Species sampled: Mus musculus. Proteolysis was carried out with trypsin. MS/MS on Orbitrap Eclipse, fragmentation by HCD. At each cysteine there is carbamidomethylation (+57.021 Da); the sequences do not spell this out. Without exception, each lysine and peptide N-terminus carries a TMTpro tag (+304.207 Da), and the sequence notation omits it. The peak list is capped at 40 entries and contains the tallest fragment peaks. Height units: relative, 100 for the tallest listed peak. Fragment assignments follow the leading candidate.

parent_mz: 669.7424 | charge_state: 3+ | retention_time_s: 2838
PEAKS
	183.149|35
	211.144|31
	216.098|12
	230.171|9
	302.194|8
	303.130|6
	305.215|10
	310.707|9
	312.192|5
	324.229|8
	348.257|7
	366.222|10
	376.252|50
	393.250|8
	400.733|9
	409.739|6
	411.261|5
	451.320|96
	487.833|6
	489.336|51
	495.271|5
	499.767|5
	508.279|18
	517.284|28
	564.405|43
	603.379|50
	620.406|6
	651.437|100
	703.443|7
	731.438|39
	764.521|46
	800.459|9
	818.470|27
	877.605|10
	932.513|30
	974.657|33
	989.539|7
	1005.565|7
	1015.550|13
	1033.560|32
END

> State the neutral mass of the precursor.
Mass (neutral) 2006.205 Da, computed as (m/z − 1.00728) × 3.

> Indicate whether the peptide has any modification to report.
Modifications to report: none.

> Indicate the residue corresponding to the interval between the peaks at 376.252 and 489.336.
Subtraction gives 113.084, which matches the residue mass of leucine or isoleucine (L/I) (113.084).

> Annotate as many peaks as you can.
451.32 → y1
564.41 → y2
651.44 → y3
764.52 → y4
877.61 → y5
974.66 → y6
487.83 → y6 2+
376.25 → b1
489.34 → b2
603.38 → b3
731.44 → b4
818.47 → b5
932.51 → b6
1033.56 → b7
800.46 → b5-H2O
1015.55 → b7-H2O
348.26 → a1
703.44 → a4
1005.57 → a7
183.15 → PL-CO internal
211.14 → PL internal
216.10 → QS internal
303.13 → SNT internal
312.19 → TPL internal
324.23 → PLL internal
411.26 → PLLS internal
305.22 → intact tag

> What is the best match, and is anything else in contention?
ALNQSNTPLLSLK
Match probability: 0.99

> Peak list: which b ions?
b1, b2, b3, b4, b5, b6 and b7.